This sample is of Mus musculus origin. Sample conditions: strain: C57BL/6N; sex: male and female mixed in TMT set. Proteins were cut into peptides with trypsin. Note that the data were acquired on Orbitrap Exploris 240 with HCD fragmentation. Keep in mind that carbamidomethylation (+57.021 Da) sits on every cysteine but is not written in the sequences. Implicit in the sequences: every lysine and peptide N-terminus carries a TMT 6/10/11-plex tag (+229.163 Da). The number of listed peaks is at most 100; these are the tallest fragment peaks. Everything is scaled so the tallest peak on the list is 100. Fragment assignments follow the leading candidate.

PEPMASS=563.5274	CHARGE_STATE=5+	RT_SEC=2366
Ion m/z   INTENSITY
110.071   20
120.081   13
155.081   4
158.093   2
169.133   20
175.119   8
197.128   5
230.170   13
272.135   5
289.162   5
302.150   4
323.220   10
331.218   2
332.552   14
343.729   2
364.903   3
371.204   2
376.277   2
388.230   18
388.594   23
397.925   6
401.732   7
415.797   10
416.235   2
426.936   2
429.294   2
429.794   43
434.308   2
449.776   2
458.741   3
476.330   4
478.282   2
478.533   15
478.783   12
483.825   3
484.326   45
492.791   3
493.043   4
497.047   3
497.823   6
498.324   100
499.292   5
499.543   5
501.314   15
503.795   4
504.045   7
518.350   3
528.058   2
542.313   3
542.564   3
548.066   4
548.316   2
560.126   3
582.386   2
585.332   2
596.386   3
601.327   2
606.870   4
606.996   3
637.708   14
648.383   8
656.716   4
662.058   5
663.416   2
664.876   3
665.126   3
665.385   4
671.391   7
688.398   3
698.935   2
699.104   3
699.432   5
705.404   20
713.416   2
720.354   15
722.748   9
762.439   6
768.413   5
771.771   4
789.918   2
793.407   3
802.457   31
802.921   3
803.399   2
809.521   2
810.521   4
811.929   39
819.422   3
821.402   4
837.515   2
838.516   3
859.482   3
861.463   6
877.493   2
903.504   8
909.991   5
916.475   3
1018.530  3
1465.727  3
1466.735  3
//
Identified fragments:
ion	m/z
y1+ +R	175.119
y2+ +N	289.162
y3+ +V	388.230
y5+ +FI	648.383
y6+ +G	705.404
y7+ +P	802.457
y7++	401.732
y8+ +T	903.504
y9+ +D	1018.530
y10++ +K	688.398
y11++ +C	768.413
y12++ +S	811.929
y13++ +V	861.463
y14++ +P	909.991
y14+++	606.996
b1+ +T	331.218
b4++ +LGK	429.794
b5++ +H	498.324
b5+++	332.552
b6+++ +P	364.903
b7++ +V	596.386
b7+++	397.925
b8+++ +S	426.936
b11+++ +CKD	637.708
b12+++ +T	671.391
b14+++ +PG	722.748
b15+++ +F	771.771
y1-NH3+	158.093
y2-NH3+	272.135
y3-NH3+	371.204
y12-H2O++	802.921
parent-NH3^5	560.126
int. PG	155.081
int. PV-CO	169.133
int. PV	197.128
int. PGF	302.150
int. SCKD	720.354
int. PVSCKD	916.475
immonium H	110.071
immonium F	120.081
cleaved tag	230.170
Matches:
1. TLGKHPVSCKDTPGFIVNR, high, 99%
PTMs: only the fixed ones
Calculated monoisotopic mass: 2812.5990 Da
Error: +0.6 ppm
Share of listed intensity explained: 63%
Bonds covered: 16 of 18
Protein: Hydroxyacyl-coenzyme A dehydrogenase, mitochondrial (Hadh, Q61425)
Protein positions: 203-221
Observed mass: 2812.601 Da